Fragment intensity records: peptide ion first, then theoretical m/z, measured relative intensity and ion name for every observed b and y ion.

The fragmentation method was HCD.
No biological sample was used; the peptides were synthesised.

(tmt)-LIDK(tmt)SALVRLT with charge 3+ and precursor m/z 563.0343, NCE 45
120.066, 7 [y1];
233.150, 7 [y2];
343.254, 55 [b1];
389.251, 7 [y3];
456.338, 18 [b2];
464.815, 19 [b4^2+];
488.319, 7 [y4];
508.331, 47 [b5^2+];
543.850, 100 [b6^2+];
558.869, 27 [y8^2+];
571.365, 57 [b3];
600.392, 61 [b7^2+];
601.403, 12 [y5];
616.382, 6 [y9^2+];
649.926, 23 [b8^2+];
672.440, 8 [y6];
672.924, 8 [y10^2+];
759.472, 11 [y7];
1015.655, 3 [b5];
1086.692, 2 [b6]

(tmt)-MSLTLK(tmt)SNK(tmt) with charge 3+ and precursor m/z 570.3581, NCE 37
361.211, 61 [b1];
376.276, 36 [y1];
448.243, 40 [b2];
467.808, 29 [y4^2+];
490.319, 22 [y2];
524.350, 23 [y5^2+];
561.327, 33 [b3];
566.862, 36 [b6^2+];
574.874, 43 [y6^2+];
577.351, 79 [y3];
610.378, 12 [b7^2+];
631.416, 27 [y7^2+];
662.374, 38 [b4];
667.399, 19 [b8^2+];
674.932, 100 [y8^2+];
775.459, 36 [b5];
934.609, 17 [y4];
1047.693, 6 [y5];
1132.716, 3 [b6];
1148.740, 8 [y6]

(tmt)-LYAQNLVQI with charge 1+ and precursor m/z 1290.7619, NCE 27
260.160, 7 [y2];
343.254, 38 [b1];
506.318, 47 [b2];
577.355, 39 [b3];
705.413, 60 [b4];
819.456, 68 [b5];
932.540, 100 [b6];
1031.609, 98 [b7];
1159.667, 20 [b8]

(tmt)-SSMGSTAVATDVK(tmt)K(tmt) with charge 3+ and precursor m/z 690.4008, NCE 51
317.202, 65 [b1];
376.276, 67 [y1];
404.234, 100 [b2];
416.805, 10 [y3^2+];
535.275, 43 [b3];
592.296, 58 [b4];
679.328, 54 [b5];
733.534, 11 [y2];
780.376, 60 [b6];
832.602, 8 [y3];
851.413, 42 [b7];
947.629, 3 [y4];
950.481, 12 [b8];
1021.519, 3 [b9];
1048.677, 3 [y5];
1119.714, 4 [y6];
1237.593, 5 [b11]

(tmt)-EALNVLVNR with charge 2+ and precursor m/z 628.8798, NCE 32
175.119, 66 [y1];
289.162, 11 [y2];
359.213, 51 [b1];
388.230, 10 [y3];
430.250, 33 [b2];
501.314, 13 [y4];
543.334, 31 [b3];
600.383, 11 [y5];
657.377, 96 [b4];
714.426, 22 [y6];
756.445, 100 [b5];
827.510, 20 [y7];
869.529, 66 [b6];
898.547, 54 [y8];
968.598, 29 [b7];
1082.641, 22 [b8]

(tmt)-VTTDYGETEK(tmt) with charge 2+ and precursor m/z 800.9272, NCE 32
329.239, 68 [b1];
376.276, 48 [y1];
430.286, 24 [b2];
505.318, 15 [y2];
531.334, 12 [b3];
606.366, 33 [y3];
646.361, 100 [b4];
735.409, 7 [y4];
809.424, 16 [b5];
866.446, 9 [b6];
955.493, 73 [y6];
995.488, 21 [b7];
1070.520, 17 [y7];
1096.536, 8 [b8];
1171.568, 19 [y8];
1225.579, 15 [b9];
1272.616, 53 [y9]

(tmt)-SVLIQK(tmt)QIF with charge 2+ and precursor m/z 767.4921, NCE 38
166.086, 2 [y1];
317.202, 42 [b1];
416.271, 51 [b2];
529.355, 68 [b3];
564.381, 43 [b6^2+];
628.411, 100 [b7^2+];
642.439, 41 [b4];
684.953, 40 [b8^2+];
764.487, 24 [y4];
770.497, 28 [b5];
892.545, 25 [y5];
1005.629, 19 [y6];
1118.714, 16 [y7];
1127.755, 2 [b6];
1217.782, 7 [y8]

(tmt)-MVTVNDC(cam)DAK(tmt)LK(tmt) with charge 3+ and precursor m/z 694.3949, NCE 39
361.211, 92 [b1];
376.276, 53 [y1];
423.812, 6 [y3^2+];
459.331, 100 [y4^2+];
460.279, 46 [b2];
489.360, 31 [y2];
516.845, 6 [y5^2+];
561.327, 39 [b3];
596.860, 39 [y6^2+];
654.373, 5 [y7^2+];
660.395, 16 [b4];
711.395, 9 [y8^2+];
760.929, 7 [y9^2+];
774.438, 7 [b5];
796.912, 7 [b10^2+];
811.453, 12 [y10^2+];
846.618, 3 [y3];
853.455, 3 [b11^2+];
860.987, 7 [y11^2+];
889.465, 18 [b6];
917.655, 6 [y4];
1032.682, 2 [y5];
1049.496, 2 [b7];
1164.523, 11 [b8];
1192.712, 2 [y6];
1235.560, 2 [b9];
1421.782, 2 [y8]

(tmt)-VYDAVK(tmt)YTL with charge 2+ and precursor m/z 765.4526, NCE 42
233.150, 2 [y2];
329.239, 59 [b1];
492.302, 17 [b2];
567.850, 22 [b6^2+];
607.329, 100 [b3];
649.381, 7 [b7^2+];
678.366, 56 [b4];
699.905, 4 [b8^2+];
753.471, 24 [y4];
777.434, 33 [b5];
852.539, 7 [y5];
923.576, 16 [y6];
1038.603, 5 [y7];
1201.667, 9 [y8]

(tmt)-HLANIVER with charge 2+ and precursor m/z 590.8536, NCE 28
175.119, 100 [y1];
304.162, 5 [y2];
333.200, 26 [b4^2+];
367.229, 64 [b1];
389.742, 37 [b5^2+];
403.230, 4 [y3];
439.276, 10 [b6^2+];
480.313, 31 [b2];
503.798, 12 [b7^2+];
516.314, 4 [y4];
551.350, 13 [b3];
630.357, 10 [y5];
665.393, 20 [b4];
701.394, 40 [y6];
778.477, 23 [b5];
814.478, 56 [y7];
877.546, 21 [b6];
1006.588, 41 [b7]

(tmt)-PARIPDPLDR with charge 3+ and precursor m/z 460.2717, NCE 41
175.119, 43 [y1];
250.645, 1 [y4^2+];
277.684, 24 [b3^2+];
290.146, 4 [y2];
334.226, 3 [b4^2+];
382.753, 3 [b5^2+];
398.260, 12 [b2];
403.230, 3 [y3];
440.266, 44 [b6^2+];
488.793, 5 [b7^2+];
500.283, 100 [y4];
554.361, 1 [b3];
602.848, 2 [b9^2+];
615.310, 2 [y5];
712.362, 8 [y6];
825.446, 2 [y7];
879.525, 2 [b6]